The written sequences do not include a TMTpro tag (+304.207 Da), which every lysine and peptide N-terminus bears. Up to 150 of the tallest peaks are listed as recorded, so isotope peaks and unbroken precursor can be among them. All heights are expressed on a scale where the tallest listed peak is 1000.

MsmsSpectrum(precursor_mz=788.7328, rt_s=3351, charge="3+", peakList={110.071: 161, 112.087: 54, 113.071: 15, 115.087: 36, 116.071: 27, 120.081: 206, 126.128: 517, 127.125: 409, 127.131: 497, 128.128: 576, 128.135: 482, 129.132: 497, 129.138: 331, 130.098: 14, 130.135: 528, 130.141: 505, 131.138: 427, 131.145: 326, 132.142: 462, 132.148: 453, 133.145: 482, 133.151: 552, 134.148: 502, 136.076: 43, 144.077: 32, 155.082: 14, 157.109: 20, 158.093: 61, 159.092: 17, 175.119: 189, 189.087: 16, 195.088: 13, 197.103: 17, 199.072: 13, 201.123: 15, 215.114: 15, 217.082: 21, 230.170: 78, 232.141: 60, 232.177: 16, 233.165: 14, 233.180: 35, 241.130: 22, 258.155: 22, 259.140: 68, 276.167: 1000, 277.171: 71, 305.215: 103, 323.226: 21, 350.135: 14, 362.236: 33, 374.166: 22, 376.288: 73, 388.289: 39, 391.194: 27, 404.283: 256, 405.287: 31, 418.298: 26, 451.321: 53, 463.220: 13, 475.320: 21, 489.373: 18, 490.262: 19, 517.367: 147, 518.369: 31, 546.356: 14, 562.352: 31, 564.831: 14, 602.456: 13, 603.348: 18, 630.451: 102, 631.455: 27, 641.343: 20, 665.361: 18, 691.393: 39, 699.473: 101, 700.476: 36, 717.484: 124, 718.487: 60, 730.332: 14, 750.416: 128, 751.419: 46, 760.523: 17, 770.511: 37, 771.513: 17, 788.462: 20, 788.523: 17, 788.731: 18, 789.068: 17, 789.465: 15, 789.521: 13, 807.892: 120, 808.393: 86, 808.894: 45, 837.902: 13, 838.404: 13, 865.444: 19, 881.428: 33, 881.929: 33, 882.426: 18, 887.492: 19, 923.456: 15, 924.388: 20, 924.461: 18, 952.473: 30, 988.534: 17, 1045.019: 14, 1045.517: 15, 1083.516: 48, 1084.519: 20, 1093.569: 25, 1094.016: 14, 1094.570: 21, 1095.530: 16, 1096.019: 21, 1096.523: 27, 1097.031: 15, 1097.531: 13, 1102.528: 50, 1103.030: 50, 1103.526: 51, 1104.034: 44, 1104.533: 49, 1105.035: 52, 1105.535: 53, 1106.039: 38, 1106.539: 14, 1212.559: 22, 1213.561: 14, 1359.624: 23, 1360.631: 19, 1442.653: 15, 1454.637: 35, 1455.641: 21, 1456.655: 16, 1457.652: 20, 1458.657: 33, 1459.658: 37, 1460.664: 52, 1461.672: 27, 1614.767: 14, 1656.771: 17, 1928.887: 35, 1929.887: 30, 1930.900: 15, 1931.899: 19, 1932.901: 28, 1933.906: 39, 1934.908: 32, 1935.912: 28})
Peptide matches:
1. GLSEGRTFEMSDFIVDTR: very strong
Monoisotopic mass: 2363.1752 Da
Mass error: +0.6 ppm
Share of listed intensity explained: 78%
Species: Homo sapiens
Observed mass: 2363.177 Da
Ion assignments:
m/z 175.119: y1 +R
m/z 276.167: y2 +T
m/z 391.194: y3 +D
m/z 490.262: y4 +V
m/z 603.348: y5 +I
m/z 750.416: y6 +F
m/z 865.444: y7 +D
m/z 952.473: y8 +S
m/z 1083.516: y9 +M
m/z 1212.559: y10 +E
m/z 1359.624: y11 +F
m/z 1460.664: y12 +T
m/z 362.236: b1 +G
m/z 475.320: b2 +L
m/z 562.352: b3 +S
m/z 691.393: b4 +E
m/z 641.343: b9^2+
m/z 1614.767: b12 +MSD
m/z 807.892: b12^2+
m/z 881.428: b13^2+ +F
m/z 1045.019: b16^2+ +IVD
m/z 1095.530: b17^2+ +T
m/z 157.109: y1-H2O
m/z 158.093: y1-NH3
m/z 258.155: y2-H2O
m/z 259.140: y2-NH3
m/z 374.166: y3-NH3
m/z 1442.653: y12-H2O
m/z 1656.771: y14-NH3
m/z 887.492: b6-NH3
m/z 988.534: b7-NH3
m/z 788.731: prec^3+
m/z 189.087: SE-CO internal
m/z 199.072: SE-H2O internal
m/z 201.123: LS internal
m/z 217.082: SE internal
m/z 350.135: SDF internal
m/z 463.220: SDFI internal
m/z 112.087: imm. R-NH3
m/z 120.081: imm. F
m/z 305.215: tag ion
m/z 126.128: tag reporter
m/z 127.125: tag reporter
m/z 127.131: tag reporter
m/z 128.128: tag reporter
m/z 128.135: tag reporter
m/z 129.132: tag reporter
m/z 129.138: tag reporter
m/z 130.135: tag reporter
m/z 130.141: tag reporter
m/z 131.138: tag reporter
m/z 131.145: tag reporter
m/z 132.142: tag reporter
m/z 132.148: tag reporter
m/z 133.145: tag reporter
m/z 133.151: tag reporter
m/z 134.148: tag reporter
m/z 277.171: y2 isotope
m/z 751.419: y6 isotope
m/z 789.068: prec^3+ isotope
m/z 808.393: b12^2+ isotope
m/z 808.894: b12^2+ 2nd isotope
m/z 881.929: b13^2+ isotope
m/z 882.426: b13^2+ 2nd isotope
m/z 1045.517: b16^2+ isotope
m/z 1084.519: y9 isotope
m/z 1213.561: y10 isotope
m/z 1360.631: y11 isotope
m/z 1461.672: y12 isotope

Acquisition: Taxon: Homo sapiens. Sample conditions: strain: LNCaP; material: nuclear lysate. The proteins had been digested by trypsin. Spectra from Orbitrap Exploris 480, fragmentation method HCD.